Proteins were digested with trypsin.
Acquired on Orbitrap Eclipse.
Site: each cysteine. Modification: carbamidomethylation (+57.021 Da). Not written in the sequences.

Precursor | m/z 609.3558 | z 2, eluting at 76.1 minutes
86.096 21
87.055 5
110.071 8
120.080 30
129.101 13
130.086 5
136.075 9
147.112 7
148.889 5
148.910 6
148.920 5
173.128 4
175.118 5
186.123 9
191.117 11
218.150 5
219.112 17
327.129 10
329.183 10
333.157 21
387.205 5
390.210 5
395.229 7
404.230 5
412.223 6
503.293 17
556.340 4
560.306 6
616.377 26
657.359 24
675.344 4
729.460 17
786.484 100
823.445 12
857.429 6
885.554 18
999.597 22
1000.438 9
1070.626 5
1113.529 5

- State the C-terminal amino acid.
  R, arginine.

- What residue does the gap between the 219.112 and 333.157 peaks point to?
  The gap is 114.045, which matches asparagine (N), residue mass 114.043.

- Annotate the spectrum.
  imm L/I 86.10, imm N 87.06, imm F 120.08, y1 175.12, a2 191.12, b2 219.11, LQS internal 329.18, b3 333.16, y3 390.21, y4 503.29, y5 616.38, y6 729.46, y7 786.48, y8 885.55, y9 999.60, y10 1070.63

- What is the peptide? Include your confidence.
  FANVGILLQSR - 99%

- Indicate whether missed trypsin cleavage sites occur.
  Missed cleavages: none.

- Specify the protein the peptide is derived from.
  AMP-binding enzyme domain-containing protein (TGME49_310150, A0A125YU48), residues 243 to 253.

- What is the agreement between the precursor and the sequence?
  We calculate m/z 609.3537, so the error is +3.5 ppm.

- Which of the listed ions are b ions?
  b2 and b3.